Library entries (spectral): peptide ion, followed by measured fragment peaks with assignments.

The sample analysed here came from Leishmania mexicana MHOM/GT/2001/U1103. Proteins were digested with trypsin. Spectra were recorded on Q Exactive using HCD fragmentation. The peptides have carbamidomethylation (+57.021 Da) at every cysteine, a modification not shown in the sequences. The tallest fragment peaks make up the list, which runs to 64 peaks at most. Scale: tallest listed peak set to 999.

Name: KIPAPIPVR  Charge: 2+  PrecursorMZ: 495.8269
862.552; 31 [y8] | 817.440; 94 | 806.444; 25 | 749.466; 999 [y7] | 732.441; 36 [y7-NH3] | 730.390; 202 | 693.368; 49 | 686.313; 29
652.413; 133 [y6] | 623.343; 44 | 615.360; 120 | 601.366; 73 | 581.376; 586 [y5] | 569.324; 34 | 565.301; 28 | 564.349; 38 [y5-NH3]
516.293; 139 | 488.283; 63 | 484.326; 39 [y4] | 454.303; 80 | 379.235; 50 [int IPAP] | 377.111; 64 | 371.240; 305 [y3] | 369.224; 133
354.213; 178 [y3-NH3] | 352.198; 104 | 351.244; 31 | 341.218; 653 | 333.174; 28 | 323.207; 46 | 319.111; 65 | 311.207; 29
302.084; 32 | 291.192; 60 [y5^2] | 288.203; 76 | 286.103; 42 | 279.097; 33 | 276.065; 52 | 272.171; 36 | 271.176; 27
270.144; 52 | 266.150; 52 [int PAP] | 262.086; 39 | 255.145; 37 | 244.165; 249 | 242.186; 47 [b2] | 227.048; 22 | 226.154; 43
224.175; 48 [b2-H2O] | 218.150; 99 | 217.081; 43 | 215.139; 22 | 213.123; 25 | 212.139; 30 | 211.144; 86 [int IP] | 201.123; 40
200.102; 26 | 197.165; 65 | 197.128; 50 [b4-NH3^2] | 195.113; 29 | 189.087; 30 | 187.108; 36 | 183.149; 144 [int IP-CO] | 183.113; 44
Est. probability: 99%

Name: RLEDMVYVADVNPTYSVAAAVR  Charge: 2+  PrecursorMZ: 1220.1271
2042.002; 47 | 1926.980; 468 [y18 13C] | 1925.981; 315 [y18] | 1794.950; 47 [y17] | 1695.879; 114 [y16] | 1666.789; 42 | 1533.805; 121 | 1532.809; 45 [y15]
1461.690; 35 | 1433.741; 169 [y14] | 1407.674; 86 | 1405.682; 221 [b12] | 1393.650; 42 | 1363.661; 41 | 1362.687; 119 [y13] | 1345.688; 42 [y13-NH3]
1308.653; 36 | 1306.633; 53 | 1291.629; 98 [b11] | 1247.677; 679 [y12] | 1211.610; 190 [p-NH3^2] | 1198.587; 84 | 1192.568; 693 [b10] | 1192.319; 42
1175.542; 115 [b10-NH3] | 1151.640; 51 | 1148.601; 84 [y11] | 1132.567; 33 | 1131.587; 100 [y11-NH3] | 1095.552; 44 | 1077.536; 32 [b9] | 1050.519; 37
1034.555; 168 [y10] | 1006.504; 101 [b8] | 989.472; 33 [b8-NH3] | 978.510; 48 [a8] | 907.430; 120 [b7] | 890.411; 113 [b7-NH3] | 862.431; 34 | 860.434; 33
744.367; 106 [b6] | 727.346; 50 [b6-NH3] | 699.343; 42 | 673.397; 38 [y7] | 658.373; 41 | 657.351; 117 | 645.300; 91 [b5] | 628.280; 125 [b5-NH3]
514.262; 999 [b4] | 497.236; 337 [b4-NH3] | 487.298; 35 [y5] | 449.203; 48 [int YVAD] | 442.279; 96 | 431.190; 52 | 416.261; 120 [y4] | 399.236; 219 [b3]
382.209; 43 [b3-NH3] | 345.226; 42 [y3] | 328.200; 35 [y3-NH3] | 253.166; 42 [b2-NH3] | 225.171; 127 | 211.144; 35 | 199.107; 49 [int PT] | 183.149; 37
Est. probability: 99%

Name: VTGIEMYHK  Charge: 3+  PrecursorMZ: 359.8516
877.421; 52 [y7] | 820.388; 43 | 707.319; 355 [y5] | 693.380; 458 | 689.308; 152 [y5-H2O] | 663.341; 49 | 623.334; 65 | 622.341; 166
604.351; 59 | 579.214; 36 | 578.274; 172 [y4] | 561.211; 108 | 551.304; 702 | 543.201; 51 | 534.280; 64 | 533.218; 54
528.278; 382 | 515.208; 72 | 503.297; 28 | 500.284; 375 | 491.279; 62 | 490.283; 131 | 460.251; 59 | 454.252; 187
447.234; 124 [y3] | 437.226; 61 | 432.170; 102 | 419.244; 53 | 399.233; 105 | 387.199; 540 | 377.194; 53 | 371.239; 78
370.173; 69 | 317.193; 238 | 306.159; 159 | 304.164; 52 | 301.129; 275 | 290.146; 110 | 289.132; 29 | 286.152; 31
284.171; 396 [y2] | 284.103; 65 | 276.156; 156 | 273.138; 91 | 272.167; 30 | 270.192; 75 | 267.117; 59 | 266.161; 280 [y2-H2O]
253.166; 174 | 246.156; 31 | 243.134; 62 | 242.150; 287 | 235.119; 220 | 229.129; 54 | 227.629; 159 | 215.139; 158
209.103; 73 | 201.123; 143 [b2] | 197.129; 75 | 194.103; 50 | 187.144; 999 | 185.129; 67 | 185.092; 54 | 183.112; 137 [b2-H2O]
Est. probability: 99%